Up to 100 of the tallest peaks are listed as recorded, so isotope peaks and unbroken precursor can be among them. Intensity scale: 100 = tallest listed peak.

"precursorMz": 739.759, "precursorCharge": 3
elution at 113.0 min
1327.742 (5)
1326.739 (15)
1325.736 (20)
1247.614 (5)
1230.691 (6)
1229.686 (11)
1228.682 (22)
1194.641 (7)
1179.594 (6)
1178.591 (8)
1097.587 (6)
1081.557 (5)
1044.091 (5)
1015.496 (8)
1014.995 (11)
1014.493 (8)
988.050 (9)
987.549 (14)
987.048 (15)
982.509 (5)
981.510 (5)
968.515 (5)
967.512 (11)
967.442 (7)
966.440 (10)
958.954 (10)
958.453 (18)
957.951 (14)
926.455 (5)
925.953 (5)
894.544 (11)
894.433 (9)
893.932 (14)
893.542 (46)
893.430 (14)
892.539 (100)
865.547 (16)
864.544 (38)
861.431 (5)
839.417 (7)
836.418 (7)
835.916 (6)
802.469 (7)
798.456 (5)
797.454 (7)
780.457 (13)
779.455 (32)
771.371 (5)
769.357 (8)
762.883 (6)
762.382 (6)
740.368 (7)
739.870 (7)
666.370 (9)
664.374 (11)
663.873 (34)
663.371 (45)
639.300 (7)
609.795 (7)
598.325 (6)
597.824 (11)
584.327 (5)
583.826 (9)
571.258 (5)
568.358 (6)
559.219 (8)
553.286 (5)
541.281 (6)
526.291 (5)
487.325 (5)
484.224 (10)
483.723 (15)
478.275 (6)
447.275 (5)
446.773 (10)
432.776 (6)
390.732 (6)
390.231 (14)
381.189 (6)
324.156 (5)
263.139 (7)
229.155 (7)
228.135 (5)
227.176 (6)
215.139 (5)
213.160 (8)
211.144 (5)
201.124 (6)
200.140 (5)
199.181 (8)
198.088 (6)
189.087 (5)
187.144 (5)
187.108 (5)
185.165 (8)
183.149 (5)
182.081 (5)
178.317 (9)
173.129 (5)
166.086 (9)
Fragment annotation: 487.325 y4 | 802.469 y7 | 1228.682 y11 | 1325.736 y12 | 663.371 y12^2+ | 664.374 y18^3+ | 227.176 b2 | 568.358 b5 | 779.455 b7 | 390.231 b7^2+ | 892.539 b8 | 446.773 b8^2+ | 987.048 b18^2+ | 1044.091 y19-NH3^2+ | 199.181 a2 | 864.544 a8 | 324.156 PPE internal | 639.300 PPETVD internal | 390.732 b7^2+ isotope | 447.275 b8^2+ isotope | 663.873 y12^2+ isotope | 780.457 b7 isotope | 865.547 a8 isotope | 893.542 b8 isotope | 894.544 b8 2nd isotope | 987.549 b18^2+ isotope | 988.050 b18^2+ 2nd isotope | 1229.686 y11 isotope | 1230.691 y11 2nd isotope | 1326.739 y12 isotope | 1327.742 y12 2nd isotope
Top candidate: ILARNPNLPPETVDSLKNIL - confident, 99%
Elemental formula: C99H169N27O30
Theoretical neutral mass: 2216.2529 Da
Backbone bonds with an ion: 8 of 19
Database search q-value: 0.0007
From protein: Apolipoprotein D (APOD, P05090)
Position in protein: 148-167
Species: Homo sapiens

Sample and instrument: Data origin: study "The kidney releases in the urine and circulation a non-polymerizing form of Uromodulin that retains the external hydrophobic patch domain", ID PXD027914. The sample originates from Homo sapiens. Conditions of this sample: method: Orbitrap Fusion Lumos, chymotrypsin digest, EThcD. Protease for the digest: chymotrypsin. Fragmentation was done with HCD.